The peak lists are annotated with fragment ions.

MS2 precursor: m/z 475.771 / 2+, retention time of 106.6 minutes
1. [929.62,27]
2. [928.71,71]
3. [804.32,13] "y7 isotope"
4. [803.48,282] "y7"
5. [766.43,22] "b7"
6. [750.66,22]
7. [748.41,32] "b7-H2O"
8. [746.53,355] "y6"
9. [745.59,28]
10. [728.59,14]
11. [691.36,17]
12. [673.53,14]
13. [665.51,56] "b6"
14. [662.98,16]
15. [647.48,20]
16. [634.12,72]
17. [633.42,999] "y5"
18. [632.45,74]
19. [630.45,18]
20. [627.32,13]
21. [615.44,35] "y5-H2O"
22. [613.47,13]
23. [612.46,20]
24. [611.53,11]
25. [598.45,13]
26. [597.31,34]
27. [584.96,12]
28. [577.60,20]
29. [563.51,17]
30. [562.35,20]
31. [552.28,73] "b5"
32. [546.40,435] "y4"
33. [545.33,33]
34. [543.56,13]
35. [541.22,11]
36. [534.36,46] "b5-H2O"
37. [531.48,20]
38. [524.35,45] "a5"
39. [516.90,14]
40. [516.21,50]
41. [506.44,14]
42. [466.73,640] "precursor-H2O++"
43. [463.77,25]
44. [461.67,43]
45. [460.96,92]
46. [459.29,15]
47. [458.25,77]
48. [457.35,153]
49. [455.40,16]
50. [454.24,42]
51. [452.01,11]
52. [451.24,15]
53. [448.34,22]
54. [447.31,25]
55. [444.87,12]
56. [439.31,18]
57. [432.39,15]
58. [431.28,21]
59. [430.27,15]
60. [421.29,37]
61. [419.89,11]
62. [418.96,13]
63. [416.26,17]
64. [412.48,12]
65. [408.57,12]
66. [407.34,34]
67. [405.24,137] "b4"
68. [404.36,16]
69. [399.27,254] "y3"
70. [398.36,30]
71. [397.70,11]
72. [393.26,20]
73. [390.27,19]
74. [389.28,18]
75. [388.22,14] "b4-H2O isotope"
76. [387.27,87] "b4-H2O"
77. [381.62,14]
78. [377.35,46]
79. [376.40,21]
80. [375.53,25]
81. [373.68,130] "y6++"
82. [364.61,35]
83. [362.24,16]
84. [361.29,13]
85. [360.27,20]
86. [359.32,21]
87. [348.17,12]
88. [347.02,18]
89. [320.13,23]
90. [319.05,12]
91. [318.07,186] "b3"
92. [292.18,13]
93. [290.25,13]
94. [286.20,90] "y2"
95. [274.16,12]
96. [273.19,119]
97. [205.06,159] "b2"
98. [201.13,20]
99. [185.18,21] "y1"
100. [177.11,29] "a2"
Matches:
  FGLSFLTR(+10.01): almost certain, 99%
Mods: a heavy SILAC label on R8
Formula: C39[13C]6H69N7[15N]4O11
Theoretical neutral mass: 949.5261 Da
Backbone bonds with an ion: 7 of 7
Species: Staphylococcus aureus
Residues the ladder does not order: none

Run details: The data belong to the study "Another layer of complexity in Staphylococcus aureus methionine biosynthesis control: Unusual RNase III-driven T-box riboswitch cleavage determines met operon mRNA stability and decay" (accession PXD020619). Source organism: Staphylococcus aureus subsp. aureus str. Newman. Digestion enzyme: trypsin. Fragmentation method: CID. Low-resolution MS/MS; allow 0.5 m/z on fragment masses.